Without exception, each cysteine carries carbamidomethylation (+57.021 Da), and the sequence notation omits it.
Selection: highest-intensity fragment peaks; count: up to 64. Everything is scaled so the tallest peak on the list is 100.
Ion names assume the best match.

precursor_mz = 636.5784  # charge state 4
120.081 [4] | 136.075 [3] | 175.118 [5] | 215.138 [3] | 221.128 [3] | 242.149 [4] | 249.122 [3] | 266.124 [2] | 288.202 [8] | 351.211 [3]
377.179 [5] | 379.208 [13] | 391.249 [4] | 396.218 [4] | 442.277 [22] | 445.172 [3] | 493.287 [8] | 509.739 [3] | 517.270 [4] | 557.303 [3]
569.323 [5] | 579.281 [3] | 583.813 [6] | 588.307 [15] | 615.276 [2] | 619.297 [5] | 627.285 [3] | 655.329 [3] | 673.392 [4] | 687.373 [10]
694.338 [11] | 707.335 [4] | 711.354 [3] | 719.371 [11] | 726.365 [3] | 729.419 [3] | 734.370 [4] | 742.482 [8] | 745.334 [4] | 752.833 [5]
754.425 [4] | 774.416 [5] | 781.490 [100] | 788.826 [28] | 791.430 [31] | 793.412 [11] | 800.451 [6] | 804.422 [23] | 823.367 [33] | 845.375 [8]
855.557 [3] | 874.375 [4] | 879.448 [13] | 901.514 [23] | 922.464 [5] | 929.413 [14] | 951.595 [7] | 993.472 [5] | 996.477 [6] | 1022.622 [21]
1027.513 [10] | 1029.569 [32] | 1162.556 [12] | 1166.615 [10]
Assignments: 175.118 y1 +R, 288.202 y2 +L, 517.270 y4 +ND, 588.307 y5 +A, 687.373 y6 +V, 800.451 y7 +L, 901.514 y8 +T, 1029.569 y9 +Q, 1166.615 y10 +H, 583.813 y10++, 719.371 y13++ +AEA, 804.422 y15++ +GL, 266.124 b3 +HAG, 379.208 b4 +L, 694.338 b6 +PW(diox), 823.367 b7 +E, 993.472 b9 +LG, 351.211 a4, 242.149 internal AGL, 445.172 internal PW(diox)E, 615.276 internal PW(diox)ELG
Best hit: HAGLPW(diox)ELGLAEAHQTLVANDLR
P(correct): 85%
Runners-up: other [15%]
Modifications: dioxidation on W6
Formula: C112H175N33O35
Mass error: -3.3 ppm
Matched intensity: 36%
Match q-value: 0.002
Stretches of unproven order: H1-G3, P5-W6, A11-A13, N20-D21

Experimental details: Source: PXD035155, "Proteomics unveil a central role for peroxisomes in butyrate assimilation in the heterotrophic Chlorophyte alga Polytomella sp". Sample source (organism): Polytomella sp. SAG 198.80. Total cell proteins stacked in 12% SDS-PAGE, in-gel trypsin digestion; nanoLC-MS/MS on Ultimate 3000 RSLCnano with C18 column (80 min gradient) and Q Exactive HF; label-free MS1 quantification. Sample conditions: strain: SAG 198.80; material: cells; medium: HBP medium with butyrate (1 gC/L); time: exponential growth phase. enzyme=trypsin. The data come from Q Exactive HF.